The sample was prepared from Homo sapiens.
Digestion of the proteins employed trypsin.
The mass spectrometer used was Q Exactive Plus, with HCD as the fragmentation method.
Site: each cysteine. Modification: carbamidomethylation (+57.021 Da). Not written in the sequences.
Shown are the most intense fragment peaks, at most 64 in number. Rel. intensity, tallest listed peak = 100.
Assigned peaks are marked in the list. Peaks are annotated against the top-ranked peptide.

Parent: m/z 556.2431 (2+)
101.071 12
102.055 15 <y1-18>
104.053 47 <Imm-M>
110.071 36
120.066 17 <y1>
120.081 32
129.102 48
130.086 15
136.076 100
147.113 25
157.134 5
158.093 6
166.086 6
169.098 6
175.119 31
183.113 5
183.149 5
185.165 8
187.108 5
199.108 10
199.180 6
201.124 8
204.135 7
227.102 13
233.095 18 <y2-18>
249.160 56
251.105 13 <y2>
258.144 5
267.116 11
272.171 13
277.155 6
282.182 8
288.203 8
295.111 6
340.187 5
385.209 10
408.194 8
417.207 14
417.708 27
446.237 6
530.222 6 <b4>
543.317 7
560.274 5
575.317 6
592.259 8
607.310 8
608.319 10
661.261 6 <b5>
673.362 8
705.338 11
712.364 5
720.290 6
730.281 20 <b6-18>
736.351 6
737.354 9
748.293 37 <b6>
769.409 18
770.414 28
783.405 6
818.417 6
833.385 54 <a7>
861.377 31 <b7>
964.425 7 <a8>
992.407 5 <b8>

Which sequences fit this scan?
DREEMSIMT
Posterior probability: 99%

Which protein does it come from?
Intraflagellar transport protein 22 homolog (IFT22, Q9H7X7), residues 177 to 185.

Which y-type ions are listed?
y1 and y2.